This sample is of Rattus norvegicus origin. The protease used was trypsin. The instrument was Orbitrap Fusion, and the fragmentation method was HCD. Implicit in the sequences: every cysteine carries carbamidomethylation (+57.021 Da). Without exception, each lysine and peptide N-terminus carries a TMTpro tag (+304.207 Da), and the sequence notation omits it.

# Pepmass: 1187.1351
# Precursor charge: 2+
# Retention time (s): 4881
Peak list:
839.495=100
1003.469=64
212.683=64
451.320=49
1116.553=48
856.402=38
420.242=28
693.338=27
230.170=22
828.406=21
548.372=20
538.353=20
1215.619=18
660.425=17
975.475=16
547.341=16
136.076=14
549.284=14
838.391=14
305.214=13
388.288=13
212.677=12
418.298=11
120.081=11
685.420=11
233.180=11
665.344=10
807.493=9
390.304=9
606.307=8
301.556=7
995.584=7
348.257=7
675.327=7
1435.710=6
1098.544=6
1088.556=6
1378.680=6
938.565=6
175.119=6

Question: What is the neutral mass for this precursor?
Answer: The expression (m/z − 1.00728) × 2 evaluates to 2372.256 Da.

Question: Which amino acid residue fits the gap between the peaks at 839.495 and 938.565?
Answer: Delta = 99.070; match: valine (V) (residue mass 99.068).

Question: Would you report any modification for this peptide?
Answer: The answer is no.

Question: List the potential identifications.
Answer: DEGSYFLVYGVPGFSK
Match confidence: 99%
Close rivals: nothing close

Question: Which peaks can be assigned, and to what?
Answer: y5 at 839.495; b6 at 1003.469; y1 at 451.320; b7 at 1116.553; b5 at 856.402; b1 at 420.242; b4 at 693.338; a5 at 828.406; y2 at 538.353; b8 at 1215.619; a6 at 975.475; immonium Y at 136.076; b2 at 549.284; b5-H2O at 838.391; cleaved tag at 305.214; immonium F at 120.081; y3 at 685.420; a4 at 665.344; b3 at 606.307; y7 at 995.584; b4-H2O at 675.327; b10 at 1435.710; b7-H2O at 1098.544; a7 at 1088.556; b9 at 1378.680; y6 at 938.565